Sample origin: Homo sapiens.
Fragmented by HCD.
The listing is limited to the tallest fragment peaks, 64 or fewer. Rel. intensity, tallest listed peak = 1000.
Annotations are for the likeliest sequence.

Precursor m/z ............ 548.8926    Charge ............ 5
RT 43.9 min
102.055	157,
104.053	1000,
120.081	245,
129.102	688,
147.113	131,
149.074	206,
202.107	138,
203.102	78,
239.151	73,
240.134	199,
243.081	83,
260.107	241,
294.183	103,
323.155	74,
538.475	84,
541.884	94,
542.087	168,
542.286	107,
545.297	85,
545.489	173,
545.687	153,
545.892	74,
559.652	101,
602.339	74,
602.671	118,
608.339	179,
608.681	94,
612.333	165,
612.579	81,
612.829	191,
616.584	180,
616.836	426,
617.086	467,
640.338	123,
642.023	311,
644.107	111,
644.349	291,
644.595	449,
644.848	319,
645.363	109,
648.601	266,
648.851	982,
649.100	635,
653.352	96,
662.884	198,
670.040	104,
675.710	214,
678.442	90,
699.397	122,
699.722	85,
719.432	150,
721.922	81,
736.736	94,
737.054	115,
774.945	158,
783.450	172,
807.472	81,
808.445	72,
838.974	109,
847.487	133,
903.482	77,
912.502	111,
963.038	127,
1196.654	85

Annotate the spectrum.
- y1, 147.113
- y2, 294.183
- y5, 678.442
- y6, 807.472
- y9, 1196.654
- y10++, 662.884
- y11++, 719.432
- y12++, 783.450
- y13++, 847.487
- y14+++, 608.339
- y15+++, 642.023
- y16+++, 675.710
- y17+++, 699.397
- b2, 260.107
- b5++, 323.155
- y1-H2O, 129.102
- y12-NH3++, 774.945
- y13-NH3++, 838.974
- y14-NH3++, 903.482
- b2-NH3, 243.081
- p-H2O^5, 545.297
- p-NH3^5, 545.489
- imm E, 102.055
- imm M, 104.053
- imm F, 120.081
- p-NH3^5 isotope, 545.687
- p-NH3^5 2nd isotope, 545.892

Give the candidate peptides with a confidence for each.
MQQKEATTEQQLKELFEKQKFK (99%)

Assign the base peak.
The signal at m/z 104.053 is annotated imm M: the immonium ion of methionine.

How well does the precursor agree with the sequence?
Calculation gives m/z 548.8926, hence an error of 0.0 ppm.

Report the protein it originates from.
Betaine--homocysteine S-methyltransferase 1 (BHMT, Q93088), residues 383 to 404.